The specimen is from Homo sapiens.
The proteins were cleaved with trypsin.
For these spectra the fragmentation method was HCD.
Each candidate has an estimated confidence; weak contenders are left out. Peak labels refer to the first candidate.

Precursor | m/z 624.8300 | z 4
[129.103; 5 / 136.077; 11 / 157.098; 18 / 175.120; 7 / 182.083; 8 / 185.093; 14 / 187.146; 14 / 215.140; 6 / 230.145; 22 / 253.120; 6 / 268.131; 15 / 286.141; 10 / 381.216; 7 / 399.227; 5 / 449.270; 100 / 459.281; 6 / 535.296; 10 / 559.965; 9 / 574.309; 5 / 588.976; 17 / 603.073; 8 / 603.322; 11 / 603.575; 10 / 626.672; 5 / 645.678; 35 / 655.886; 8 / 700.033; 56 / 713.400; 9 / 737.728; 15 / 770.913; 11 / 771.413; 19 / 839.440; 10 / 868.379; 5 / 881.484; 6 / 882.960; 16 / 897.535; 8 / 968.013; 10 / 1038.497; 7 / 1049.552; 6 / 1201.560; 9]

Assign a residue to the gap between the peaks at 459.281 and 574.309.
They sit 115.028 apart, and that matches aspartate (D) (residue mass 115.027).

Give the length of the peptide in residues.
The peptide is 22 residues long.

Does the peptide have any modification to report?
No.

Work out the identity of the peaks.
175.120 y1 +R, 459.281 y3 +QR, 230.145 y3(2+), 574.309 y4 +D, 897.535 y7 +PLL, 449.270 y7(2+), 535.296 y9(2+) +GD, 655.886 y11(2+) +LK, 713.400 y12(2+) +D, 770.913 y13(2+) +D, 839.440 y14(2+) +H, 559.965 y14(3+), 882.960 y15(2+) +S, 588.976 y15(3+), 626.672 y16(3+) +I, 968.013 y17(2+) +G, 645.678 y17(3+), 1049.552 y18(2+) +Y, 700.033 y18(3+), 737.728 y19(3+) +L, 771.413 y20(3+) +T, 603.073 y21(4+) +P, 185.093 b2 +SP, 286.141 b3 +T, 399.227 b4 +L, 268.131 b3-18, 381.216 b4-18, 157.098 a2, 187.146 int. TL-28, 215.140 int. TL, 136.077 imm. Y, 603.322 y21(4+) isotope, 603.575 y21(4+) 2nd isotope

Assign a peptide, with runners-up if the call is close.
SPTLYGISHDDLKGDPLLDQRR
ID confidence: very strong, 99%
Lower-ranked matches: nothing close